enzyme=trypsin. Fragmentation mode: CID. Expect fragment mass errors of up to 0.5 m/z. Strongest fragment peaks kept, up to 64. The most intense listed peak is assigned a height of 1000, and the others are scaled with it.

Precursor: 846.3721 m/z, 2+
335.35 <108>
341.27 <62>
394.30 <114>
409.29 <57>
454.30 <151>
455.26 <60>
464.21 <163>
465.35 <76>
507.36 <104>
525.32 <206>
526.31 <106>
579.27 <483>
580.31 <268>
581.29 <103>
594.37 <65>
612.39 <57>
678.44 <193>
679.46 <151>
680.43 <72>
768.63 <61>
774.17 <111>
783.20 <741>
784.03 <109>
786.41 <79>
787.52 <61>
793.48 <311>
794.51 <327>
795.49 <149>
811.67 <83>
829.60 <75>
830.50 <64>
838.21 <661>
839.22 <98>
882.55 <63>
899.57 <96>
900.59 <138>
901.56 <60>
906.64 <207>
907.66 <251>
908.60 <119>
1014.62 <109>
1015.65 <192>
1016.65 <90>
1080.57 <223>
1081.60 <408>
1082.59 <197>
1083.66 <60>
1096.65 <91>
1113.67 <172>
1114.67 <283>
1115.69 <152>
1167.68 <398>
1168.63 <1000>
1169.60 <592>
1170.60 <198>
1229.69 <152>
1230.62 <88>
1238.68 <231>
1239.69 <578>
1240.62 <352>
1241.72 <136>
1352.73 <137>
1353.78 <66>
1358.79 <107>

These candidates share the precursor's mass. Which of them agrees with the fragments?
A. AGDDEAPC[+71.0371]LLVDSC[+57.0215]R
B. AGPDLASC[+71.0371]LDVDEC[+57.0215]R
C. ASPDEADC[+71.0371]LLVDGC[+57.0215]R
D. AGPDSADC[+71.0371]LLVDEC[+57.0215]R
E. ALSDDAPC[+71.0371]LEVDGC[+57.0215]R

The answer is B. Matched b and y ions per candidate: 2 for A, 17 for B, 2 for C, 8 for D and 2 for E.

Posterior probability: 90%
Fragment assignments: y2 335.35; y3 464.21; y4 579.27; y5 678.44; y6 793.48; y7 906.64; y8 1080.57; y9 1167.68; y10 1238.68; b4 341.27; b5 454.30; b6 525.32; b7 612.39; b8 786.41; b9 899.57; b10 1014.62; b11 1113.67; b6-H2O 507.36; b7-H2O 594.37; b8-H2O 768.63; b9-NH3 882.55; b5 13C 455.26